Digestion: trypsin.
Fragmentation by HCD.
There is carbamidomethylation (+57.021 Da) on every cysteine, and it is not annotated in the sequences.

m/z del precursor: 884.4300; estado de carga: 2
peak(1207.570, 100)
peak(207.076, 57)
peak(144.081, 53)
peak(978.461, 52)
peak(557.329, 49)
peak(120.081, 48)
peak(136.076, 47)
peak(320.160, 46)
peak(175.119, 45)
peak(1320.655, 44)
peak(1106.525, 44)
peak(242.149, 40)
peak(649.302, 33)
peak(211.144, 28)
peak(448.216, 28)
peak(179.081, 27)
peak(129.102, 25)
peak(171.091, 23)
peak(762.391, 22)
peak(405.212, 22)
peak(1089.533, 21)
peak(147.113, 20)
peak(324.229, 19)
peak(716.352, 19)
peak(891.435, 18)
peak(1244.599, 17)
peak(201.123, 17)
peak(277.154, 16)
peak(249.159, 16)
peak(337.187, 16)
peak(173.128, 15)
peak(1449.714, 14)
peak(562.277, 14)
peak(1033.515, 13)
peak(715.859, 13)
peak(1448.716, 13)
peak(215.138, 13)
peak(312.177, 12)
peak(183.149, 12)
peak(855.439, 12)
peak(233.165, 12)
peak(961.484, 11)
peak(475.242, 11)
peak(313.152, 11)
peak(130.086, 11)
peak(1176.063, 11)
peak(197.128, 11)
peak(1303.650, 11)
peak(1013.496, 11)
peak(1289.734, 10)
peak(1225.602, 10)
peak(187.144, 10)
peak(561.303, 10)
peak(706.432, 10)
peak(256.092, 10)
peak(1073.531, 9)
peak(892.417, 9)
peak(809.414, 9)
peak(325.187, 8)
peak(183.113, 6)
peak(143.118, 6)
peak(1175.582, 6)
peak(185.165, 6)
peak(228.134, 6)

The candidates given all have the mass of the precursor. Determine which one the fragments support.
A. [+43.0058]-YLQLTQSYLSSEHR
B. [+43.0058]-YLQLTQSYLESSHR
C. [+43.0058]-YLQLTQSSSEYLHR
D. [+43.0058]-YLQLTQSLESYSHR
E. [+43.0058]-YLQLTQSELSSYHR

Answer: E, [+43.0058]-YLQLTQSELSSYHR.

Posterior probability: 99%
Annotation: 136.08 immonium Y; 173.13 int(LS-CO); 175.12 y1; 179.08 a1; 183.11 int(LS-H2O); 187.14 int(LT-CO); 197.13 int(LT-H2O); 201.12 int(LS); 207.08 b1; 215.14 int(LT); 242.15 int(LQ); 312.18 y2; 320.16 b2; 448.22 b3; 475.24 y3; 561.30 b4; 562.28 y4; 649.30 y5; 715.86 y12-H2O²⁺; 716.35 y12-NH3²⁺; 762.39 y6; 891.44 y7; 978.46 y8; 1106.53 y9; 1207.57 y10; 1320.66 y11; 1448.72 y12; 1449.71 y12 13C